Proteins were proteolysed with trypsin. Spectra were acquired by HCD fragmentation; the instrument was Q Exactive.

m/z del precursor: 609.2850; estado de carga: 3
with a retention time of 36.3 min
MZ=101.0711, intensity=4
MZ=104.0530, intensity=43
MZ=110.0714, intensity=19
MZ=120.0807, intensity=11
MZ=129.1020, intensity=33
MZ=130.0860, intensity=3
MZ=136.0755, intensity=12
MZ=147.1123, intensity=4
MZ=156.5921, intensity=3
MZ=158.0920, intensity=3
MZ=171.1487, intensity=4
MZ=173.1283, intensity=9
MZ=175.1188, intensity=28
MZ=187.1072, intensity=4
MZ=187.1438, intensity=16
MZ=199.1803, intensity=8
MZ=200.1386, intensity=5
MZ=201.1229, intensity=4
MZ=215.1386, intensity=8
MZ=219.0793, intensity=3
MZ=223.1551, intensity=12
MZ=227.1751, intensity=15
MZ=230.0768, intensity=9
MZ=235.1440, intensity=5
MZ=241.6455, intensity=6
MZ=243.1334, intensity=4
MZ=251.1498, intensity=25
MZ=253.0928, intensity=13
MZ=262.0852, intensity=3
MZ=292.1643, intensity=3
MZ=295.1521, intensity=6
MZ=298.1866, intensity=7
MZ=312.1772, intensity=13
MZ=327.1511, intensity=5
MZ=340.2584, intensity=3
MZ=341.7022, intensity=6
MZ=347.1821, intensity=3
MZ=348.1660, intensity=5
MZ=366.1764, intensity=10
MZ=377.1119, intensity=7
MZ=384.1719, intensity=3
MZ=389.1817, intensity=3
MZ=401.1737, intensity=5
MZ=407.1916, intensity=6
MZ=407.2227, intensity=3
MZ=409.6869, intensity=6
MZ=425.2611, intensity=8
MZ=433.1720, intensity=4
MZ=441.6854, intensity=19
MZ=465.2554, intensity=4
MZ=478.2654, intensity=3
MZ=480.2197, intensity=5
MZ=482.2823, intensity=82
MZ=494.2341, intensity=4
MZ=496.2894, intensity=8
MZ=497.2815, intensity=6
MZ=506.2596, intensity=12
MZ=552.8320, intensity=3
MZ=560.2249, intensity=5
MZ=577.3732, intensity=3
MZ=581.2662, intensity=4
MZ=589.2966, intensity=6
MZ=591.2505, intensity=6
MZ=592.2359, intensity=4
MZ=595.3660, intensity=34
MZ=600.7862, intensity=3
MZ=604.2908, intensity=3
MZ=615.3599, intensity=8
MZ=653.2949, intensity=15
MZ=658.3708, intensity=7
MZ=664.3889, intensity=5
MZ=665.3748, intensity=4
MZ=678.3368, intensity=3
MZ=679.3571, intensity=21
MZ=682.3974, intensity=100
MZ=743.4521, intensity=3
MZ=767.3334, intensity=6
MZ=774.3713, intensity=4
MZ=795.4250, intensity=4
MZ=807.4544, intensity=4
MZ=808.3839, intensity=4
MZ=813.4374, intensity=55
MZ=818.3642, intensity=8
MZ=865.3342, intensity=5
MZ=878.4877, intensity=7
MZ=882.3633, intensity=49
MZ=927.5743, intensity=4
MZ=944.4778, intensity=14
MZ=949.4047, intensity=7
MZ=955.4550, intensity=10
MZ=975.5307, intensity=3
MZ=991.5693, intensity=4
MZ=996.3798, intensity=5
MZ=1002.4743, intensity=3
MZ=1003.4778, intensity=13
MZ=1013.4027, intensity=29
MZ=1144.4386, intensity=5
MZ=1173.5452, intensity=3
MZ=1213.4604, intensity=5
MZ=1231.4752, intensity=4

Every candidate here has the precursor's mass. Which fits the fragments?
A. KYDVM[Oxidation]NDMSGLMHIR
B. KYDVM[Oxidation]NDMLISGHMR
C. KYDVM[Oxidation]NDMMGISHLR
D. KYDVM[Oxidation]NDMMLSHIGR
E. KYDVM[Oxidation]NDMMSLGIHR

Answer: E, KYDVM[Oxidation]NDMMSLGIHR.

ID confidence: 99%
Peak assignments: 104.0530: imm M, 110.0714: imm H, 136.0755: imm Y, 156.5921: y2++, 158.0920: y1-NH3, 173.1283: int. SL-CO, 175.1188: y1, 201.1229: int. SL, 219.0793: int. MS, 223.1551: int. IH-CO, 230.0768: int. ND, 241.6455: y4++, 251.1498: int. IH, 262.0852: int. M[Oxidation]N, 292.1643: b2, 295.1521: y2-NH3, 298.1866: y5++, 312.1772: y2, 327.1511: b5++, 341.7022: y6++, 377.1119: int. M[Oxidation]ND, 384.1719: b6++, 389.1817: b3-H2O, 407.1916: b3, 407.2227: y7++, 425.2611: y3, 433.1720: b7-NH3++, 441.6854: b7++, 465.2554: y4-NH3, 478.2654: a4, 482.2823: y4, 506.2596: b4, 589.2966: b5-CH4SO, 595.3660: y5, 653.2949: b5, 664.3889: y6-H2O, 665.3748: y6-NH3, 682.3974: y6, 767.3334: b6, 795.4250: y7-H2O, 813.4374: y7, 818.3642: b7-CH4SO, 865.3342: b7-NH3, 882.3633: b7, 944.4778: y8, 949.4047: b8-CH4SO, 996.3798: b8-NH3, 1013.4027: b8, 1144.4386: b9, 1173.5452: y10, 1213.4604: b10-H2O, 1231.4752: b10